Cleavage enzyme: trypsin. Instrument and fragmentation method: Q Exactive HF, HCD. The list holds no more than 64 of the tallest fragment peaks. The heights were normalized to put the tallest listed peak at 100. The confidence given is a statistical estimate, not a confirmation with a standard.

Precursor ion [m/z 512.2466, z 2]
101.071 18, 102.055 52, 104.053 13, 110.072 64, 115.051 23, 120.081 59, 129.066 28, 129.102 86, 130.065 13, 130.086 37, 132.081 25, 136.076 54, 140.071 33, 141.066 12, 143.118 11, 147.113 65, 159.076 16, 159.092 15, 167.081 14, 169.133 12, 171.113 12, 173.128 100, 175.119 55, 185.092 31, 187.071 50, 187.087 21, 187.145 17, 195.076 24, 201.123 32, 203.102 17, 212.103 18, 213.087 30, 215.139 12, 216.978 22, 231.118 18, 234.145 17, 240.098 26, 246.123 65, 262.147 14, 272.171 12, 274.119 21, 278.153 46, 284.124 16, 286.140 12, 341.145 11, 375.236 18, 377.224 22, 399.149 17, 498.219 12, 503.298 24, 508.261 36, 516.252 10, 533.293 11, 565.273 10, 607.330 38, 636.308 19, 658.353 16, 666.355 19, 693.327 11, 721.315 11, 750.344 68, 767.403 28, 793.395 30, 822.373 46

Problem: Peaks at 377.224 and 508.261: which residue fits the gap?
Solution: Here the gap is 131.037, a match for methionine (M) with its residue mass of 131.040.

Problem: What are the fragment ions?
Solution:
147.113,y1
278.153,y2
377.224,y3
508.261,y4
607.330,y5
793.395,y7
129.102,y1-H2O
130.086,y1-NH3
246.123,y4-NH3++
213.087,b2-H2O
399.149,b4-H2O
498.219,b5-H2O
102.055,a1
203.102,a2
286.140,int GEV
104.053,immonium M

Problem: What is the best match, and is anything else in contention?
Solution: {"ETGEVMVMK": "99%"}